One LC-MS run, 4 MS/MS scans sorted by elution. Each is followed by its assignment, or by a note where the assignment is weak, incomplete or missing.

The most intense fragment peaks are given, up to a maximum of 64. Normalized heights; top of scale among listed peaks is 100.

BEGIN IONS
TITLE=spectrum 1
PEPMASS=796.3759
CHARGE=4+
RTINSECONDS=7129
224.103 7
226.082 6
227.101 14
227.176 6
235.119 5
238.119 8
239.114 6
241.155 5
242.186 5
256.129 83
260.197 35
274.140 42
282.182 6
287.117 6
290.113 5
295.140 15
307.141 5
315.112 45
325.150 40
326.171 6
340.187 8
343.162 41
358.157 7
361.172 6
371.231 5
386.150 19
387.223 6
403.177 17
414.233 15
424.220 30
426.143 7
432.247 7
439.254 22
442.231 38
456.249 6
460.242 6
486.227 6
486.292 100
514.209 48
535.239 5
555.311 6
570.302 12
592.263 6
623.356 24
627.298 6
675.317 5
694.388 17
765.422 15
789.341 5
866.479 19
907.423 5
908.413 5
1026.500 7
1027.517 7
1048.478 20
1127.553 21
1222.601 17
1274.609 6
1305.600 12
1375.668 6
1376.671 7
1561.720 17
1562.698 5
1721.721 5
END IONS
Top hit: SVSSVLPGC(cam)AQPWNHGETFTC(cam)TAAHPELK at M+1
Confidence: 80%
Other possibilities: SVSSVLPGC(cam)AQ(deam)PWNHGETFTC(cam)TAAHPELK (5%)
Deamidation and a 13C precursor both add about 1 Da.
Fragment ions under the best match:
227.101 → int(PE)
235.119 → int(HP)
242.186 → y2-H2O+
256.129 → b3-H2O+
260.197 → y2+
274.140 → b3+
315.112 → int(PGC(cam))
340.187 → int(PEL)
343.162 → b4-H2O+
361.172 → b4+
371.231 → y3-H2O+
386.150 → int(PGC(cam)A)
387.223 → int(SSVL)
432.247 → a5+
442.231 → b5-H2O+
460.242 → b5+
486.292 → y4+
514.209 → int(PGC(cam)AQ)
535.239 → int(PWNH)
555.311 → b6-H2O+
592.263 → int(PWNHG)
623.356 → y5+
694.388 → y6+
765.422 → y7+
866.479 → y8+
1026.500 → y9+
1048.478 → y18++
1127.553 → y10+
1274.609 → y11+
1375.668 → y12+
1376.671 → y12+ 13C
1561.720 → y14+

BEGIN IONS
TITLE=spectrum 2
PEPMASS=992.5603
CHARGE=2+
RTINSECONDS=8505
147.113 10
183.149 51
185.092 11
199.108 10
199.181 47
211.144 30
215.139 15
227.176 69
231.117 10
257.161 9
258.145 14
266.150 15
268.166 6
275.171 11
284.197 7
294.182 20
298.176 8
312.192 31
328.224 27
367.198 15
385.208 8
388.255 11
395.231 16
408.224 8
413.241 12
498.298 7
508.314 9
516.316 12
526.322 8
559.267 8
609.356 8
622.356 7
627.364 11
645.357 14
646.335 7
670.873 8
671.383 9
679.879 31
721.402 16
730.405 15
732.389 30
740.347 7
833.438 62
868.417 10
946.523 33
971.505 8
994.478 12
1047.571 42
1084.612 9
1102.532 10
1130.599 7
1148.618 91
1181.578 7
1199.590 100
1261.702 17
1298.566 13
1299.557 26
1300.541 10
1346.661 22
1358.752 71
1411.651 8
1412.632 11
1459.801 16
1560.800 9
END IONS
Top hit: (ac)-QKLLTPITTLTSEQIQK
Confidence: 50%
Other possibilities: QK(ac)LLTPITTLTSEQIQK (35%)
Localization is not certain.
Fragment ions under the best match:
147.113 → y1+
183.149 → int(PI-CO)
199.108 → int(TP)
199.181 → int(LL-CO)
211.144 → int(PI)
215.139 → int(LT)
227.176 → int(LL)
257.161 → y2-H2O+
258.145 → y2-NH3+
275.171 → y2+
294.182 → int(LTP-H2O)
312.192 → int(LTP)
328.224 → int(LLT)
388.255 → y3+
395.231 → b3-NH3+
413.241 → int(TPIT)
508.314 → b4-NH3+
516.316 → y4+
526.322 → int(PITTL)
609.356 → b5-NH3+
645.357 → y5+
670.873 → y12-H2O++
679.879 → y12++
721.402 → y13-H2O++
730.405 → y13++
732.389 → y6+
833.438 → y7+
946.523 → y8+
1047.571 → y9+
1130.599 → y10-H2O+
1148.618 → y10+
1261.702 → y11+
1358.752 → y12+
1459.801 → y13+

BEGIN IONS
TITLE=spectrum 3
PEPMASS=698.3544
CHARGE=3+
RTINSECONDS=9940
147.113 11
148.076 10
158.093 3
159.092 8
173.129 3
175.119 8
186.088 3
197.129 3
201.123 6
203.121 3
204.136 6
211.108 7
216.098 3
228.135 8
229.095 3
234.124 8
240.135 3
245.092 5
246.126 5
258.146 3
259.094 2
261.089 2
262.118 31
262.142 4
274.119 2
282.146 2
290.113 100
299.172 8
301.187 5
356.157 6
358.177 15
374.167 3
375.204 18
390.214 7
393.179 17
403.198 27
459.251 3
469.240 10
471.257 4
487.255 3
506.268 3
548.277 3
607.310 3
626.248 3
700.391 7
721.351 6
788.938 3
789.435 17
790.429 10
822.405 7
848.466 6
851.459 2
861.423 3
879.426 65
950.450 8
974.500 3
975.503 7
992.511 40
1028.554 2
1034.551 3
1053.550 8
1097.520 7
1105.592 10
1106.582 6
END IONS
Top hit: (carb)-AAENPGKYNILGTNTIMDK
Confidence: 90%
Fragment ions:
147.113 → y1+
158.093 → a2+
186.088 → b2+
262.142 → y2+
374.167 → int(GTNT)
393.179 → y3+
403.198 → y7-NH3++
506.268 → y4+
607.310 → y5+
721.351 → y6+
822.405 → y7+
861.423 → y8-H2O+
879.426 → y8+
974.500 → y9-H2O+
992.511 → y9+
1105.592 → y10+

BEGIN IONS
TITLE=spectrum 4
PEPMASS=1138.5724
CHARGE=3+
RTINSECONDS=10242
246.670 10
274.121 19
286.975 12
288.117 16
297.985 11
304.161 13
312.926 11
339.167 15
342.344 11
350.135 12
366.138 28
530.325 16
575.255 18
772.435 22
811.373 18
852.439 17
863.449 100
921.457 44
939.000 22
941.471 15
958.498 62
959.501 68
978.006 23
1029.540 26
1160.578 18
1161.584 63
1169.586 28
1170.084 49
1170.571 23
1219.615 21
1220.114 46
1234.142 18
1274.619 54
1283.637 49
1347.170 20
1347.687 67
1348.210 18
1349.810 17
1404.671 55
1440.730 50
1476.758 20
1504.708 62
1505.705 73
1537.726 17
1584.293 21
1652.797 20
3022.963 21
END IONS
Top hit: (ac)-GNELTKTLIKLC(cam)YDAFTENMAGENQLLER
Confidence: 85%
Other possibilities: none of these (15%)
Fragment ions:
304.161 → y2+
350.135 → int(YDA)
530.325 → y4+
772.435 → y6+
941.471 → y8-NH3+
958.498 → y8+
959.501 → y8+ 13C
1029.540 → y9+
1160.578 → y10+
1274.619 → y11+
1504.708 → y13+
1505.705 → y13+ 13C

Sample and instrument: Species: Homo sapiens. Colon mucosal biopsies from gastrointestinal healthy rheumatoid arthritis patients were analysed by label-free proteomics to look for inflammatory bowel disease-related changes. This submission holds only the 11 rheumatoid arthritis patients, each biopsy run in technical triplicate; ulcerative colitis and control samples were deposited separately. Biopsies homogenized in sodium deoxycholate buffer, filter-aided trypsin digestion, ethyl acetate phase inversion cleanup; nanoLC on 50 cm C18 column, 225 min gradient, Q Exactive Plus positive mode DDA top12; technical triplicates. The sample: material: colon mucosa biopsy; clinical group: rheumatoid arthritis, gastrointestinal healthy; method: label-free LC-MS/MS, Q Exactive Plus, positive DDA. Fragmentation = HCD.